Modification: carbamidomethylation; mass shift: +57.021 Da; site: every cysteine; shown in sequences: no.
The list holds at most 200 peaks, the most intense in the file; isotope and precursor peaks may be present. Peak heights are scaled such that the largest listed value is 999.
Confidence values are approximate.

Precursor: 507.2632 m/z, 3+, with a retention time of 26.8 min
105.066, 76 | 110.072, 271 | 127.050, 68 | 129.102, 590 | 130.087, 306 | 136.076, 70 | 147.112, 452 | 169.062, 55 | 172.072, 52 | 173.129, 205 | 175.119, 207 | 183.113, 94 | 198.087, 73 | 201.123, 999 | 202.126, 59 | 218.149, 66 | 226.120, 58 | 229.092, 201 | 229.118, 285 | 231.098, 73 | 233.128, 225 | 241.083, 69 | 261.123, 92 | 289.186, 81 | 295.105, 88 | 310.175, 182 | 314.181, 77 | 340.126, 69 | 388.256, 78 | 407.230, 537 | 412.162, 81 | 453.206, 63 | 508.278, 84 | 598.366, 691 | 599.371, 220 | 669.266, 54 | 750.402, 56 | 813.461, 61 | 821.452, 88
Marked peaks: y1 147.112, y2 310.175, y3 407.230, y7 821.452, b2 229.118, y1-H2O 129.102, y1-NH3 130.087, a2 201.123, GN internal 172.072, GGN internal 229.092, PY-CO internal 233.128, PY internal 261.123, ANK internal 314.181, imm(Y) 136.076, a2 iso1 202.126
Candidates:
* VEEGGNLANKTPYK (0.90)
Chemical formula: C66H106N18O23 | Theoretical neutral mass: 1518.7678 Da | Intensity explained: 59% | Backbone bonds with an ion: 5 of 13 | Protein match: Glutamine synthetase (RSA3_13175, A0A147F5B9) | Residues: 166-179 | Observed mass: 1518.768 Da | Stretches of unproven order: V1-E2, E3-L7, A8-T11

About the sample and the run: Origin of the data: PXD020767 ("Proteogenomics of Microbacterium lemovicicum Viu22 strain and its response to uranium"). Species: Microbacterium sp. LEw-1055. Experimental condition: strain: Viu22. The proteins had been digested by trypsin. The mass spectrometer used for acquisition was Q Exactive HF.